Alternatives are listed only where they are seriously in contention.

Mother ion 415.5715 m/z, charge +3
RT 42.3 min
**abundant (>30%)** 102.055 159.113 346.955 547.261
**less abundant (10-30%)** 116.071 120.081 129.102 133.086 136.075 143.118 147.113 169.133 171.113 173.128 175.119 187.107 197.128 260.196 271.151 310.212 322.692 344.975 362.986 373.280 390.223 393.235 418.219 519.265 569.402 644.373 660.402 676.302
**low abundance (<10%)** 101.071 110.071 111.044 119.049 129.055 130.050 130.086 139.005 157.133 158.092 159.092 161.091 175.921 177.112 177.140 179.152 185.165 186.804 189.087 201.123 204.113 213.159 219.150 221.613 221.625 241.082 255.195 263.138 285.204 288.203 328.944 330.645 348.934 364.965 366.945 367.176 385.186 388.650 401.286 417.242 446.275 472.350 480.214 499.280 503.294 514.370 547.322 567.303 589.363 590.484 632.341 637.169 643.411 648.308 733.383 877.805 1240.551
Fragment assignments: immonium E = 102.055; immonium F = 120.081; y1-H2O = 129.102; y1-NH3 = 130.086; y1 = 147.113; y2 = 260.196; b3 = 271.151; y5(2+) = 285.204; y3 = 373.280; a4 = 390.223; b4 = 418.219; y4 = 472.350; a5 = 519.265; b5 = 547.261; y5 = 569.402; a6 = 648.308; b6 = 676.302
Matches:
1) RGGFEEPVLLK 99%
Modified residues: none
Formula: C57H93N15O16
Precursor mass error: +0.2 ppm
Source protein: Deoxynucleoside triphosphate triphosphohydrolase SAMHD1 (SAMHD1, Q9Y3Z3)
Precursor neutral mass: 1243.693 Da
Order not fixed by the main ion series: R1-G3

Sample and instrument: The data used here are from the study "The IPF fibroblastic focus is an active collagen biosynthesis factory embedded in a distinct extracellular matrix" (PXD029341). The sample material stems from Homo sapiens. Digestion of the proteins employed trypsin. Run on Q Exactive HF, fragmented with HCD.